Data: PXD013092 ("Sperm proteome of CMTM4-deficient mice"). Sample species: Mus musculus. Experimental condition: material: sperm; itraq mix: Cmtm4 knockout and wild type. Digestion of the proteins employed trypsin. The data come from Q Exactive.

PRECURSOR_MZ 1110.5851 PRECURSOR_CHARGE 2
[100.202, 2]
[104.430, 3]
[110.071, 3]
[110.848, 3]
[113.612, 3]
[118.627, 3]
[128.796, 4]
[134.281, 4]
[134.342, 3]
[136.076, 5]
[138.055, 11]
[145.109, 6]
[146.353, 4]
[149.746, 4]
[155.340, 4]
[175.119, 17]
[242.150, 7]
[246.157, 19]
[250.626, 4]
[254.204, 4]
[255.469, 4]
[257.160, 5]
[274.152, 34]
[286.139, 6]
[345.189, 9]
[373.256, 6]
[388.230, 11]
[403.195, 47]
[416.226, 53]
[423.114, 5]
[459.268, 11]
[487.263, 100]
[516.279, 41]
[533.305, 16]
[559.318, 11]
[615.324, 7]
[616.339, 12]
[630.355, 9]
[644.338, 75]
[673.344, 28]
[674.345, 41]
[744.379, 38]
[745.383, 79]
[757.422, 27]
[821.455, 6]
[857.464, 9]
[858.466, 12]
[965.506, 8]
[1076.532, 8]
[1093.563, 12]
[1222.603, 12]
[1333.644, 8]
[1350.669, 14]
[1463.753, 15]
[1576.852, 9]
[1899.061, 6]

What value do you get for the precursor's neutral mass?
2219.156 Da, calculated as (m/z − 1.00728) × 2.

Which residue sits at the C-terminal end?
Arginine (R)

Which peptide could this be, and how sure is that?
(+144.10)-EELQLLQEQGSYVGEVVR
How sure: 99%

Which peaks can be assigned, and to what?
644.338  b4
403.195  b2
516.279  b3
274.152  b1
757.422  b5
246.157  a1
175.119  y1
1463.753  y13
1350.669  y12
1222.603  y11
616.339  a4
1093.563  y10
559.318  y5
1333.644  y12-NH3
965.506  y9
1076.532  y10-NH3
242.150  internal LQ
145.109  tag ion
821.455  y7
373.256  y3
286.139  internal VGE
257.160  y2-NH3
136.076  imm Y

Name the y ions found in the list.
y1, y3, y5, y7, y9, y10, y11, y12 and y13.

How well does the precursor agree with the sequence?
Theoretical m/z = 1110.5851, thus error = 0.0 ppm.

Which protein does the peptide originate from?
26S proteasome regulatory subunit 8 (Psmc5, P62196), residues 61 to 78.